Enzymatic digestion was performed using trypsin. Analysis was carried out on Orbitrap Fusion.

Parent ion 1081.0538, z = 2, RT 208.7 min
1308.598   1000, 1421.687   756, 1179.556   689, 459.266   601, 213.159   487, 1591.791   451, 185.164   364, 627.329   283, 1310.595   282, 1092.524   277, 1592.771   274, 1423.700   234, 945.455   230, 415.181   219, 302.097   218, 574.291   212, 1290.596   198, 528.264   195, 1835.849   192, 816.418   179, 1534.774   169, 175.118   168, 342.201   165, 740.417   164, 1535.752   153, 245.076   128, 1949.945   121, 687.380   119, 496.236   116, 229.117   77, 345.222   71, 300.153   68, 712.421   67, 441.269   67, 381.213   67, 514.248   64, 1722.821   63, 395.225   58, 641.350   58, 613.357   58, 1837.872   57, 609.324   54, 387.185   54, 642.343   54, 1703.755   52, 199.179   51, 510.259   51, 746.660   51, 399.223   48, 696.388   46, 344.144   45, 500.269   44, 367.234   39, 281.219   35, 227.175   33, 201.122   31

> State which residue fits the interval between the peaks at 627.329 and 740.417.
The distance between the peaks is 113.088, which fits the residue mass of leucine or isoleucine (L/I), 113.084.

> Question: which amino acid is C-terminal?
Arginine (R).

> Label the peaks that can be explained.
y1 +R = 175.118, y3 +GL = 345.222, y4 +N = 459.266, y5 +D = 574.291, y6 +L = 687.380, y7 +E = 816.418, y8 +E = 945.455, y9 +F = 1092.524, y10 +S = 1179.556, y11 +E = 1308.598, y12 +I = 1421.687, y13 +L = 1534.774, y14 +G = 1591.791, y16 +DE = 1835.849, b2 +VL = 213.159, b4 +LD = 441.269, b6 +EG = 627.329, b7 +L = 740.417, y11-H2O = 1290.596, b6-H2O = 609.324, a2 = 185.164, a7 = 712.421, internal-LL-CO = 199.179, internal-LD-CO = 201.122, internal-LL = 227.175, internal-LD = 229.117, internal-DE = 245.076, internal-EGL = 300.153, internal-DEG = 302.097, internal-LLD = 342.201, internal-LDEG = 415.181

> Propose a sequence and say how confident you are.
1) VLLDEGLIESFEELDNGLR, probability 0.99

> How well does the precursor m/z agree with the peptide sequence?
Computed m/z 1081.0548, giving -0.9 ppm error.